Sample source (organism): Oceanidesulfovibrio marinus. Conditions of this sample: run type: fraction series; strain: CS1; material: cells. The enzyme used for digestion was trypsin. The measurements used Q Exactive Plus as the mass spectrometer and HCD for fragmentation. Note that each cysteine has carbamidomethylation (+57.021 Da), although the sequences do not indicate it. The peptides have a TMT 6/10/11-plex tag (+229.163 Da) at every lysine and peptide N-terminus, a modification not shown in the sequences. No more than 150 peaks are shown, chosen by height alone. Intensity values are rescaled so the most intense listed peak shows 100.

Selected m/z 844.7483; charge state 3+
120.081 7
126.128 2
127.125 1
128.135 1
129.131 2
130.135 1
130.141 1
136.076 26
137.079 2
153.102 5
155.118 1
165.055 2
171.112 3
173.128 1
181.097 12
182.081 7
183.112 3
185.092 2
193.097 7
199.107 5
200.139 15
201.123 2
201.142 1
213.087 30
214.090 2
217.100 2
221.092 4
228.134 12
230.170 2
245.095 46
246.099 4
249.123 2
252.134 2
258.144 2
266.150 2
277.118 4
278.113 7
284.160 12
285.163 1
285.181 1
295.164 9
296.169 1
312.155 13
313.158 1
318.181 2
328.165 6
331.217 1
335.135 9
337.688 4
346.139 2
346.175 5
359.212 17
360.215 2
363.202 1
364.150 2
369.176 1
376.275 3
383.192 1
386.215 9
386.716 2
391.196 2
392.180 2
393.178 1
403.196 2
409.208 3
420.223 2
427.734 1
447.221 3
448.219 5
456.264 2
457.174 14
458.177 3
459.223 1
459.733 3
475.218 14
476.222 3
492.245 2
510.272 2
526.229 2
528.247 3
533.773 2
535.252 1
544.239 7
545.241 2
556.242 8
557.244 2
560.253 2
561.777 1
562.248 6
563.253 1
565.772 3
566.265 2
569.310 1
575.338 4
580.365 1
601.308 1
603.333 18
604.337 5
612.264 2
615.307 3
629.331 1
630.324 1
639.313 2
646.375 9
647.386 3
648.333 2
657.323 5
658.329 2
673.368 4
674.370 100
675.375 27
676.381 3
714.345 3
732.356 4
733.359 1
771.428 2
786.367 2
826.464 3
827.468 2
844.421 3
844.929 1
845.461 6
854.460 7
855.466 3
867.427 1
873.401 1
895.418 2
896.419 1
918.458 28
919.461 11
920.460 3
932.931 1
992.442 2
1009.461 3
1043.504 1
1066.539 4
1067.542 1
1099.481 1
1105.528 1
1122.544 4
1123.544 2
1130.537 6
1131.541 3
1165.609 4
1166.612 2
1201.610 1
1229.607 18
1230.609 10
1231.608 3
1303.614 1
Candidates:
1. EPFAPM(ox)PDVPTFESLGYNLY | very high, 99%
PTMs: oxidation on M6 | Calculated mass: 2531.2133 Da | Mass error: +3.8 ppm | Share of listed intensity explained: 60% | Bonds covered: 12 of 19 | Protein match: Tripartite tricarboxylate transporter substrate binding protein (DQK91_02530, A0A6P1ZLY3) | Protein positions: 224-243 | Observed mass: 2531.223 Da | Peptide ends: one end was not made by the enzyme
Labelled peaks: 120.081 immonium F, 126.128 reporter, 127.125 reporter, 128.135 reporter, 129.131 reporter, 130.135 reporter, 130.141 reporter, 136.076 immonium Y, 137.079 immonium Y iso1, 182.081 y1, 230.170 cleaved tag, 258.144 int(SLG), 295.164 y2, 296.169 y2 iso1, 312.155 int(PDV), 313.158 int(PDV) iso1, 328.165 int(PTF-H2O), 331.217 a1, 335.135 int(GYN), 346.139 int(FES-H2O), 346.175 int(PTF), 359.212 b1, 360.215 b1 iso1, 364.150 int(FES), 391.196 y3-H2O, 392.180 y3-NH3, 409.208 y3, 448.219 int(LGYN), 456.264 b2, 457.174 int(PM(ox)PD), 458.177 int(PM(ox)PD) iso1, 475.218 int(PTFE), 476.222 int(PTFE) iso1, 556.242 int(PM(ox)PDV), 557.244 int(PM(ox)PDV) iso1, 560.253 int(PFAPM(ox)), 562.248 int(PTFES), 563.253 int(PTFES) iso1, 575.338 a3, 603.333 b3, 604.337 b3 iso1, 612.264 y5-NH3, 646.375 a4, 657.323 int(PDVPTF), 658.329 int(PDVPTF) iso1, 674.370 b4, 675.375 b4 iso1, 676.381 b4 iso2, 771.428 b5, 854.460 b6-CH4SO, 855.466 b6-CH4SO iso1, 918.458 b6, 919.461 b6 iso1, 920.460 b6 iso2, 1066.539 b8-CH4SO, 1067.542 b8-CH4SO iso1, 1105.528 y9, 1130.537 b8, 1131.541 b8 iso1, 1165.609 b9-CH4SO, 1166.612 b9-CH4SO iso1, 1201.610 a9, 1229.607 b9, 1230.609 b9 iso1, 1231.608 b9 iso2, 1303.614 y11